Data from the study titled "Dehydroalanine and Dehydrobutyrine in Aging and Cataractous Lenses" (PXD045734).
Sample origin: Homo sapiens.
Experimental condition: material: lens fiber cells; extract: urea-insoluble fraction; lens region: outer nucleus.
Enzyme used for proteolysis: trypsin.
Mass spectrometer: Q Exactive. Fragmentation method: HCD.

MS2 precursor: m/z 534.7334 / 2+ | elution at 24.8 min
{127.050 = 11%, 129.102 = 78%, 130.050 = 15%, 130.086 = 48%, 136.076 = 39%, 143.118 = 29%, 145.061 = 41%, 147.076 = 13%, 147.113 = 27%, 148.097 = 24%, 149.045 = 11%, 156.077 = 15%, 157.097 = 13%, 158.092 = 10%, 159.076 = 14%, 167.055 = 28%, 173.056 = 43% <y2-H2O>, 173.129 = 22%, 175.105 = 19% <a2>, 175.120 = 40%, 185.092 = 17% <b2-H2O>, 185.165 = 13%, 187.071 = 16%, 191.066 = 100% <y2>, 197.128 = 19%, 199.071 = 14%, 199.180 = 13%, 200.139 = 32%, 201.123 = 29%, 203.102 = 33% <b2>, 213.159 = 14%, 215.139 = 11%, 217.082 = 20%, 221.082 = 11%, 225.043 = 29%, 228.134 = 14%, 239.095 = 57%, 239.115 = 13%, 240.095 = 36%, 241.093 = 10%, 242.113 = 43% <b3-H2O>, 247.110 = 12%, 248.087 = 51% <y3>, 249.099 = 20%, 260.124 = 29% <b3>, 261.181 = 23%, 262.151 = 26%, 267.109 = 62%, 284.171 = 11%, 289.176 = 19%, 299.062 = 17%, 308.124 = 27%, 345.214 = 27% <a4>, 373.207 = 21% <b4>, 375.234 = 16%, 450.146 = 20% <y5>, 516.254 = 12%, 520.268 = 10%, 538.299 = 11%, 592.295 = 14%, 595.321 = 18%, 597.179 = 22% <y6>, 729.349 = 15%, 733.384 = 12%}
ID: TTGIVM(ox)DSGDG
Match confidence: 99%
Calculated mass: 1067.4441 Da | Precursor error: +7.6 ppm | Cleavages seen: 7 of 10 | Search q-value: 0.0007 | Observed mass: 1067.452 Da | Specificity: one end was not made by the enzyme